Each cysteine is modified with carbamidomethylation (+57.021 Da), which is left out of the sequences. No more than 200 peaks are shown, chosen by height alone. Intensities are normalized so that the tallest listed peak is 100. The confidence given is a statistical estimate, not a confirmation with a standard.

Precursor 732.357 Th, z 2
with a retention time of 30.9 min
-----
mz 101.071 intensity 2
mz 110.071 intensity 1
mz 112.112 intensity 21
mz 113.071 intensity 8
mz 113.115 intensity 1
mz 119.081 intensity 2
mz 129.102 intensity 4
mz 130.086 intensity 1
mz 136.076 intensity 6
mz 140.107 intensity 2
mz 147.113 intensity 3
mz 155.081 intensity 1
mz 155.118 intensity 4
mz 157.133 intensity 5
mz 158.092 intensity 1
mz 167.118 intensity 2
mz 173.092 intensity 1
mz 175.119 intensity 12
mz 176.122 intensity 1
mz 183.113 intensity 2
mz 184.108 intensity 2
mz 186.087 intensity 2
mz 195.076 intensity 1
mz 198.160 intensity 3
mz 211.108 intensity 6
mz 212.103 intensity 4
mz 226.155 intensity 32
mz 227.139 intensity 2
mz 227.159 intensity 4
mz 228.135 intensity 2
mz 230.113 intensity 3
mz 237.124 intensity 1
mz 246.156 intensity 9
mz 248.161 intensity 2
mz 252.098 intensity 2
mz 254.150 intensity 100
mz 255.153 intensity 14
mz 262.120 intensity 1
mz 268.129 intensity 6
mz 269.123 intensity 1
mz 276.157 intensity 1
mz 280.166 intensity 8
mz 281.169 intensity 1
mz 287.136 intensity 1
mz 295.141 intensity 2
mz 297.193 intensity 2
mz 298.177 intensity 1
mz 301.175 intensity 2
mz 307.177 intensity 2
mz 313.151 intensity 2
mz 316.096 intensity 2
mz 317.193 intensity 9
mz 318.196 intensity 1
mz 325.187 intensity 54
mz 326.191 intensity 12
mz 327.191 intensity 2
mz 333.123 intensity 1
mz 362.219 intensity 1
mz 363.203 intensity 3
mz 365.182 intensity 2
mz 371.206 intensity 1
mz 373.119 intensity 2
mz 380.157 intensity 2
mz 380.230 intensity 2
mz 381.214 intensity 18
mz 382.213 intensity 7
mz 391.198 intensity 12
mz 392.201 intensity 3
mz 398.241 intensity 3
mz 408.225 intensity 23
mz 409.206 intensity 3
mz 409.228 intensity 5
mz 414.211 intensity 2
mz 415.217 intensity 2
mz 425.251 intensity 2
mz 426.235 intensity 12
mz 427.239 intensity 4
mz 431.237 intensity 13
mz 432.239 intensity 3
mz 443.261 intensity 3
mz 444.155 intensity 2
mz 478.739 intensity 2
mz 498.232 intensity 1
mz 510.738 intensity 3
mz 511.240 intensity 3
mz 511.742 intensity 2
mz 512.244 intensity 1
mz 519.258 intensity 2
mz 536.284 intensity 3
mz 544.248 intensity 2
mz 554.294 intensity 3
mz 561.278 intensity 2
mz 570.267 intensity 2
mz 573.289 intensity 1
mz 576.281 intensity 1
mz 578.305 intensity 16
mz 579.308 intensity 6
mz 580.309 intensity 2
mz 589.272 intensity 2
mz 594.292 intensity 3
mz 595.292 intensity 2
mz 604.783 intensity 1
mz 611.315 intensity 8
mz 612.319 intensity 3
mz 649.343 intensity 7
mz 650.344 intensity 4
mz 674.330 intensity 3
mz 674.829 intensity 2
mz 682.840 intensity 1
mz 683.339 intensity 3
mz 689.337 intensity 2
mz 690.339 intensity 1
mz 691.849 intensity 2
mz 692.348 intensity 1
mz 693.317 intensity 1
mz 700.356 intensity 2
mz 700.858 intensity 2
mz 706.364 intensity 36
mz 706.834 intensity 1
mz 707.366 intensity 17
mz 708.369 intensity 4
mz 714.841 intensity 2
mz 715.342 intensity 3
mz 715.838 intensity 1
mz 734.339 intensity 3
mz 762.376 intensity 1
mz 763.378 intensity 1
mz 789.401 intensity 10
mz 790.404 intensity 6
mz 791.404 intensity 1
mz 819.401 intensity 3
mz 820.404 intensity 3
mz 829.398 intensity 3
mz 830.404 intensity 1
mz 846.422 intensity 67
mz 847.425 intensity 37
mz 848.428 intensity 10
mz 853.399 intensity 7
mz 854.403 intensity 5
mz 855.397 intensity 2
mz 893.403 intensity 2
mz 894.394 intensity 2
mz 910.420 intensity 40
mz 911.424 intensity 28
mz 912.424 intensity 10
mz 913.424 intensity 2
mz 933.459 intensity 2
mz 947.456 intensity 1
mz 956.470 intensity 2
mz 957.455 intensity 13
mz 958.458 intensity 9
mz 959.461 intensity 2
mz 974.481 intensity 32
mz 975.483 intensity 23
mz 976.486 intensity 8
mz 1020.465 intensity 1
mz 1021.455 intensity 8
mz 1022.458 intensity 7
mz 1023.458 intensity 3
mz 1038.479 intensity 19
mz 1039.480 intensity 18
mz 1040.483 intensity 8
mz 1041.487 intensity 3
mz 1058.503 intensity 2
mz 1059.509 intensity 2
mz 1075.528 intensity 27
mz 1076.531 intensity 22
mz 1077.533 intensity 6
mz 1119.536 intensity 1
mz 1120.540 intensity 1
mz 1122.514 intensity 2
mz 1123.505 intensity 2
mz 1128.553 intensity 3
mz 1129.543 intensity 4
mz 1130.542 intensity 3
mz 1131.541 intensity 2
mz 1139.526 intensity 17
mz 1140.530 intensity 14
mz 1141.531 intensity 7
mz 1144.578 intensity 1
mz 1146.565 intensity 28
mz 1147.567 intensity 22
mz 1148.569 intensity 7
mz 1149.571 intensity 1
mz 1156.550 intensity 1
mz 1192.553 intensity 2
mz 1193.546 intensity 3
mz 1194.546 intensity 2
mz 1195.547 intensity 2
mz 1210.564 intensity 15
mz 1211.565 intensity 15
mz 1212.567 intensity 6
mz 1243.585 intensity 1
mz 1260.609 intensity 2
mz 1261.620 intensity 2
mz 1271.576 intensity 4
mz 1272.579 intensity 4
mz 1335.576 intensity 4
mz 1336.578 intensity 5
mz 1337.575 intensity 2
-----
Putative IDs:
#1 (+26.02)-INATQGM(+15.99)GAFNAAR (0.85)
Theoretical neutral mass: 1462.6987 Da; Explained intensity: 79%; Cleavages seen: 13 of 13; Observed mass: 1462.699 Da; Stretches of unproven order: none
What each peak is: y1 (175.119), y2 (246.156), y3 (317.193), y4 (431.237), y5 (578.305), y6 (649.343), y7 (706.364), y8 (853.399), y9 (910.420), y10 (1038.479), y11 (1139.526), y11 2+ (570.267), y12 (1210.564), b1 (140.107), b2 (254.150), b3 (325.187), b4 (426.235), b5 (554.294), b6 (611.315), y1-NH3 (158.092), y4-NH3 (414.211), y5-NH3 (561.278), y7-NH3 (689.337), y8-CH4SO (789.401), y9-CH4SO (846.422), y9-NH3 (893.403), y10-CH4SO (974.481), y10-NH3 (1021.455), y11-CH4SO (1075.528), y12-CH4SO (1146.565), y12-H2O (1192.553), y12-NH3 (1193.546), y13-CH4SO (1260.609), b2-NH3 (237.124), b3-H2O (307.177), b4-H2O (408.225), b4-NH3 (409.206), b5-H2O (536.284), b6-NH3 (594.292), b13-H2O (1271.576), b13-NH3 (1272.579), a1 (112.112), a2 (226.155), a3 (297.193), a4 (398.241), precursor-CH4SO 2+ (700.356), int(AT-H2O) (155.081), int(AT) (173.092), int(NA) (186.087), int(TQ-H2O) (212.103), int(TQ) (230.113), int(FN) (262.120), int(NAT-H2O) (269.123), int(NAT) (287.136), int(QGM(+15.99)) (333.123), immonium Q (101.071), a1 13C (113.115), y1 13C (176.122), a2 13C (227.159), b2 13C (255.153), y3 13C (318.196), b3 13C (326.191), b3 13C2 (327.191), b4-H2O 13C (409.228), b4 13C (427.239), y4 13C (432.239), y5 13C (579.308), y5 13C2 (580.309), b6-NH3 13C (595.292), b6 13C (612.319), y6 13C (650.344), y7-NH3 13C (690.339), precursor-CH4SO 2+ 13C (700.858), y7 13C (707.366), y7 13C2 (708.369), y8-CH4SO 13C (790.404), y8-CH4SO 13C2 (791.404), y9-CH4SO 13C (847.425), y9-CH4SO 13C2 (848.428), y8 13C (854.403), y9 13C (911.424), y9 13C2 (912.424), y9 13C3 (913.424), y10-CH4SO 13C (975.483), y10-CH4SO 13C2 (976.486), y10-NH3 13C (1022.458), y10-NH3 13C2 (1023.458), y10 13C (1039.480), y10 13C2 (1040.483), y10 13C3 (1041.487), y11-CH4SO 13C (1076.531), y11-CH4SO 13C2 (1077.533), y11 13C (1140.530), y11 13C2 (1141.531), y12-CH4SO 13C (1147.567), y12-CH4SO 13C2 (1148.569), y12-CH4SO 13C3 (1149.571), y12-NH3 13C (1194.546), y12-NH3 13C2 (1195.547), y12 13C (1211.565), y12 13C2 (1212.567), y13-CH4SO 13C (1261.620)

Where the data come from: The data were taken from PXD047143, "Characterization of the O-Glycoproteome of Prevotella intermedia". Sample origin: Prevotella intermedia ATCC 25611 = DSM 20706. The sample: strain: ATCC 25611. Enzyme: trypsin. Spectra from Orbitrap Fusion Lumos.